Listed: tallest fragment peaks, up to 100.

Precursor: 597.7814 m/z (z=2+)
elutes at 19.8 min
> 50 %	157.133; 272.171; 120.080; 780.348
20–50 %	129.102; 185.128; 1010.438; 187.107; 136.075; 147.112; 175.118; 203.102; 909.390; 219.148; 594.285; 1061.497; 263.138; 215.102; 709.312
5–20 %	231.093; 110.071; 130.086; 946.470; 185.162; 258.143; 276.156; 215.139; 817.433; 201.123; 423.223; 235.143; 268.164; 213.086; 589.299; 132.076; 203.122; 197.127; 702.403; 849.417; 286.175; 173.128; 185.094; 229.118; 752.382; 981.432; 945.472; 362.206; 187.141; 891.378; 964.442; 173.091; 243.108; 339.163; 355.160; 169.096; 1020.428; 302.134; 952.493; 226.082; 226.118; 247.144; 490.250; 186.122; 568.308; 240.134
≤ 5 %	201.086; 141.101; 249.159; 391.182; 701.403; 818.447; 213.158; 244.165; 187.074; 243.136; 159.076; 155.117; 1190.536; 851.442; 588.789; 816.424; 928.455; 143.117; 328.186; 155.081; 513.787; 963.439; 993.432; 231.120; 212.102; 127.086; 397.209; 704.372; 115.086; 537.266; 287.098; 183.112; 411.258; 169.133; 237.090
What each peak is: y1 +K at 147.112; y2 +E at 276.156; y3 +F at 423.223; y4 +N at 537.266; y5 +G at 594.285; y6 +D at 709.312; y6 2+ at 355.160; y7 +A at 780.348; y8 +E at 909.390; y9 +T at 1010.438; b2 +AL at 185.128; b3 +T at 286.175; y1-H2O at 129.102; y1-NH3 at 130.086; y2-H2O at 258.143; y8-H2O at 891.378; b3-H2O at 268.164; b4-H2O at 397.209; a2 at 157.133; int DGN at 287.098; int TEA at 302.134; imm. F at 120.080
Call: ALTEADGNFEK
Posterior probability: 90%
Next best: none found
Modifications: none
Elemental formula: C51H79N13O20
Calculated mass: 1193.5564 Da
Mass error: -6.8 ppm
Backbone bonds with an ion: 9 of 10
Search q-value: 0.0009
Precursor neutral mass: 1193.548 Da
Order not fixed by the main ion series: A1-L2

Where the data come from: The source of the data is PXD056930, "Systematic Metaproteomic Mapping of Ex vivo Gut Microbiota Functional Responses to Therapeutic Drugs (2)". Experimental condition: organism: human gut metagenome; material: feces (ex vivo cultured gut microbiota). Cleavage enzyme: trypsin. Fragmentation was carried out by HCD, with Orbitrap Exploris 480 as the instrument.